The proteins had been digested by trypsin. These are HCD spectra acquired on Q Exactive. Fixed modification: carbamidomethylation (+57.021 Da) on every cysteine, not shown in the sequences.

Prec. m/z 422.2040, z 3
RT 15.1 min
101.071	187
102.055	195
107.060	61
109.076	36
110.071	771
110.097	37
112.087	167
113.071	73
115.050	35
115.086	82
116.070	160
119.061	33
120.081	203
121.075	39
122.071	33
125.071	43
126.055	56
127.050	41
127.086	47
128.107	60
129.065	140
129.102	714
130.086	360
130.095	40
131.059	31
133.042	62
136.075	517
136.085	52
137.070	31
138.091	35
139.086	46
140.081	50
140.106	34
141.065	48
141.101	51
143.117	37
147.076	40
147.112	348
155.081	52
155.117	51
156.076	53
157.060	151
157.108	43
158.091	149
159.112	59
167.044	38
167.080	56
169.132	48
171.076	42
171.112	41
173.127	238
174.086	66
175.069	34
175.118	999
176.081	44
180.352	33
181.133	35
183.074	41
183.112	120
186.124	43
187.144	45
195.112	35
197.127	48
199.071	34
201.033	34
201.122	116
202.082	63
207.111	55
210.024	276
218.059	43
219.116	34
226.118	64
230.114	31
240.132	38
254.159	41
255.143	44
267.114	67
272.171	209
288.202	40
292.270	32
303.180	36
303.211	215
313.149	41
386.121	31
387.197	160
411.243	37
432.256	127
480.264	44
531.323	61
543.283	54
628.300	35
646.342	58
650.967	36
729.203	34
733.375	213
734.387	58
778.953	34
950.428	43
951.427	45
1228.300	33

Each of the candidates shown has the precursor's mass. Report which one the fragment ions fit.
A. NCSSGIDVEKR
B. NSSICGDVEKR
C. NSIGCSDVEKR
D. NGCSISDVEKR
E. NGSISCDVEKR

C
b and y ions that find a matching peak: 5 for A, 6 for B, 8 for C, 6 for D and 5 for E.

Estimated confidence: 99%
Matched peaks:
y1 +R	175.118
y2 +K	303.211
y3 +E	432.256
y4 +V	531.323
y5 +D	646.342
y6 +S	733.375
y8 +GC	950.428
b2 +NS	202.082
y1-H2O	157.108
y1-NH3	158.091
a2	174.086
imm(E)	102.055
imm(R-NH3)	112.087
imm(C(cam))	133.042
y8 M+1	951.427